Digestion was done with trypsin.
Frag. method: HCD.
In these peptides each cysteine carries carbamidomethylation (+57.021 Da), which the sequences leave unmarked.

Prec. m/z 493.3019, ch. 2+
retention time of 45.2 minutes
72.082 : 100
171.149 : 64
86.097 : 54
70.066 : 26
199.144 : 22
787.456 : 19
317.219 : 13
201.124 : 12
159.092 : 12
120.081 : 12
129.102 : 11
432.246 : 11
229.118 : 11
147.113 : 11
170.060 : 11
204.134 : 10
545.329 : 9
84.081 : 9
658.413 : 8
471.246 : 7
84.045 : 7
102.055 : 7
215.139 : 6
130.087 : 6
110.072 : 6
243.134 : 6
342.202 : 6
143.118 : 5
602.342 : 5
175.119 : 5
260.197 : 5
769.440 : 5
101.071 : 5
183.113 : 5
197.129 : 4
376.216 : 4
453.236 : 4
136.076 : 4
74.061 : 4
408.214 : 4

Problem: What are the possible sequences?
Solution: {"VVEIIDLGK": 0.99}

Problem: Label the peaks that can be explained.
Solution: 72.082 = imm V, 171.149 = a2, 86.097 = imm L/I, 199.144 = b2, 787.456 = y7, 317.219 = y3, 201.124 = int. VE-CO, 129.102 = y1-H2O, 432.246 = y4, 229.118 = int. VE, 147.113 = y1, 204.134 = y2, 545.329 = y5, 84.081 = imm K-NH3, 658.413 = y6, 471.246 = int. EIID, 84.045 = imm E-H2O, 102.055 = imm E, 215.139 = int. EI-CO, 130.087 = y1-NH3, 243.134 = int. EI, 342.202 = int. VEI, 769.440 = y7-H2O

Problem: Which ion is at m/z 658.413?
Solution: At m/z 658.413 the ion is y6, which denotes the last 6 residues (IIDLGK), charge 1+.

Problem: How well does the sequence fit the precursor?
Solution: Compared with the calculated m/z (493.3001), the error amounts to +3.8 ppm.

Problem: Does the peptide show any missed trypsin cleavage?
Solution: None.

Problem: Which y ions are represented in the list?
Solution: y1, y2, y3, y4, y5, y6 and y7.